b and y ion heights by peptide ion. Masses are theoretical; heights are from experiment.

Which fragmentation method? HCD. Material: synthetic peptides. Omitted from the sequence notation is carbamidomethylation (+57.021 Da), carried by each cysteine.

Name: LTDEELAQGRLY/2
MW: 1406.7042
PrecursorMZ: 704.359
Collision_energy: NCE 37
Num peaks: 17
182.081 4 y1
215.139 22 b2
295.165 7 y2
330.166 12 b3
451.266 7 y3
459.209 9 b4
508.288 43 y4
588.251 7 b5
636.346 45 y5
707.383 100 y6
820.468 73 y7
900.431 3 b8
949.510 43 y8
1078.553 34 y9
1113.553 4 b10
1193.580 52 y10
1294.627 18 y11

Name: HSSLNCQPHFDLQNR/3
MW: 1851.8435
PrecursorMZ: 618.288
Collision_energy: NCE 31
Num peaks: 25
175.119 6 y1
225.098 57 b2
270.132 3 b5 2+
289.162 5 y2
350.148 11 b6 2+
417.220 4 y3
425.214 10 b4
465.233 14 y7 2+
513.759 30 y8 2+
530.305 29 y4
531.233 4 b9 2+
539.257 15 b5
645.331 27 y5
657.804 5 y10 2+
662.280 4 b11 2+
699.288 6 b6
714.826 11 y11 2+
771.368 10 y12 2+
792.400 60 y6
814.884 41 y13 2+
827.346 19 b7
858.400 50 y14 2+
929.459 21 y7
1026.512 100 y8
1154.570 5 y9

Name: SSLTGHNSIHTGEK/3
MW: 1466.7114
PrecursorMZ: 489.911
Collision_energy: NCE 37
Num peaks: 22
147.113 43 y1
167.092 27 y3 2+
175.071 64 b2
276.155 11 y2
286.145 14 y5 2+
288.155 3 b3
333.177 54 y3
434.225 100 y4
511.754 78 y9 2+
540.265 34 y10 2+
571.283 73 y5
583.283 4 b6
590.789 56 y11 2+
647.331 21 y12 2+
684.367 16 y6
690.847 4 y13 2+
697.326 8 b7
771.400 50 y7
784.358 4 b8
885.442 95 y8
1022.501 9 y9
1079.523 13 y10

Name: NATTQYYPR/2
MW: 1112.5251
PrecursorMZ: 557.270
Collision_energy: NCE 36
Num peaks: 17
175.119 22 y1
186.087 39 b2
272.172 65 y2
287.135 10 b3
363.682 1 y5 2+
388.183 1 b4
414.206 1 y6 2+
435.235 41 y3
464.730 1 y7 2+
500.248 1 y8 2+
516.241 1 b5
598.298 89 y4
726.357 65 y5
827.405 98 y6
928.452 100 y7
939.421 2 b8
999.489 7 y8

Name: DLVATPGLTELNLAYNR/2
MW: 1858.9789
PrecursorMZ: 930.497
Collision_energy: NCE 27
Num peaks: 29
175.119 1 y1
229.118 20 b2
289.162 3 y2
328.187 26 b3
399.224 18 b4
452.225 6 y3
500.271 16 b5
523.262 6 y4
597.324 1 b6
636.346 3 y5
654.346 1 b7
680.865 53 y12 2+
731.388 17 y13 2+
750.389 5 y6
767.430 2 b8
816.441 1 y15 2+
863.473 5 y7
868.477 1 b9
992.516 5 y8
1093.564 15 y9
1110.604 1 b11
1206.648 3 y10
1263.669 6 y11
1337.731 1 b13
1360.722 100 y12
1408.768 1 b14
1461.770 12 y13
1532.807 9 y14
1631.875 1 y15

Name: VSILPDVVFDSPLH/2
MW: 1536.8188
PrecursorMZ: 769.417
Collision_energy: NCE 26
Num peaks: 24
156.077 4 y1
187.108 5 b2
269.161 1 y2
300.192 37 b3
366.214 5 y3
413.276 14 b4
453.246 8 y4
457.243 1 y8 2+
563.282 28 y10 2+
568.273 4 y5
619.824 13 y11 2+
625.356 1 b6
676.366 1 y12 2+
715.341 12 y6
724.424 1 b7
814.409 10 y7
823.492 1 b8
913.478 4 y8
1028.505 4 y9
1125.557 100 y10
1172.620 1 b11
1238.642 8 y11
1351.726 2 y12
1438.758 1 y13